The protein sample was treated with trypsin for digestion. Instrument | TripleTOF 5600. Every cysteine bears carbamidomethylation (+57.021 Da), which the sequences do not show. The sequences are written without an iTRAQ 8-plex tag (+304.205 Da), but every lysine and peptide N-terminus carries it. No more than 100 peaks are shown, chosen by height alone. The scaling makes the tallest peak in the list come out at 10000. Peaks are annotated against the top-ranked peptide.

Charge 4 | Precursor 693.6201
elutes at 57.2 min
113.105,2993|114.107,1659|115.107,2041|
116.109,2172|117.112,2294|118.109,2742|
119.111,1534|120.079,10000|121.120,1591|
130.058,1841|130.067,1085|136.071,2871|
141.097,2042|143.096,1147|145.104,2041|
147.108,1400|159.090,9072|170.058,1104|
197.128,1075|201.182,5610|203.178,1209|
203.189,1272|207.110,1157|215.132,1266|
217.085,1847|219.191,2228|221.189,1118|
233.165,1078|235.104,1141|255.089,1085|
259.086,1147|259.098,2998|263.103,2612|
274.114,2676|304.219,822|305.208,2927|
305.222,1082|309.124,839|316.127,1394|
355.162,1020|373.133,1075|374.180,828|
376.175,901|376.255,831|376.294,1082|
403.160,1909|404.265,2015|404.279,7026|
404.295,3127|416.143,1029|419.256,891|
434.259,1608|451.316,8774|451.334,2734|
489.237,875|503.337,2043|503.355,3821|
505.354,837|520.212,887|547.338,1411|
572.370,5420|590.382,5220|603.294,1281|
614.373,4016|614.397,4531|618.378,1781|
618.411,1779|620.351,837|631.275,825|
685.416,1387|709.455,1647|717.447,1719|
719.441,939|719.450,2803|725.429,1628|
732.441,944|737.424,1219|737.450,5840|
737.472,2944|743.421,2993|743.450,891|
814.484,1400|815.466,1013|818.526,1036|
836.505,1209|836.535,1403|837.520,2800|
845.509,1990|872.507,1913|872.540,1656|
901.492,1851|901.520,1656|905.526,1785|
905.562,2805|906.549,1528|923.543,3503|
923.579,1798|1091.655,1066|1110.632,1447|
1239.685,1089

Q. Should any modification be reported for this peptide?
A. Nope.

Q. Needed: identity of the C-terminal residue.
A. Lysine, symbol K.

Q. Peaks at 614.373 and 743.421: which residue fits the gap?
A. The residue matching the gap of 129.048 is glutamate (E), residue mass 129.043.

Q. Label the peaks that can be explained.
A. 451.316 y1+ +K, 614.373 y2+ +Y, 743.421 y3+ +E, 901.492 y5+ +SA, 404.279 b1+ +V, 503.355 b2+ +V, 590.382 b3+ +S, 737.450 b4+ +F, 836.505 b5+ +V, 923.543 b6+ +S, 572.370 b3-H2O+, 719.441 b4-H2O+, 905.526 b6-H2O+, 709.455 a4+, 373.133 internal-DEQ, 403.160 internal-SWE, 159.090 imm. W, 113.105 reporter ion, 114.107 reporter ion, 115.107 reporter ion, 116.109 reporter ion, 117.112 reporter ion, 118.109 reporter ion, 119.111 reporter ion, 121.120 reporter ion

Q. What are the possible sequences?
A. VVSFVSWELFDEQSAEYK (95%)

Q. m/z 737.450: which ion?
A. The signal at m/z 737.450 is annotated b4+: the first 4 residues (VVSF), charge 1+.

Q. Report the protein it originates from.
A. transketolase (Ahy_B09g099515, A0A444XUY6), residues 678 to 695 (other genes whose proteins hold it: 1).

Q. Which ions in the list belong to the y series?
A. y1, y2, y3 and y5.

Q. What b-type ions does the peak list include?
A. b1, b2, b3, b4, b5 and b6.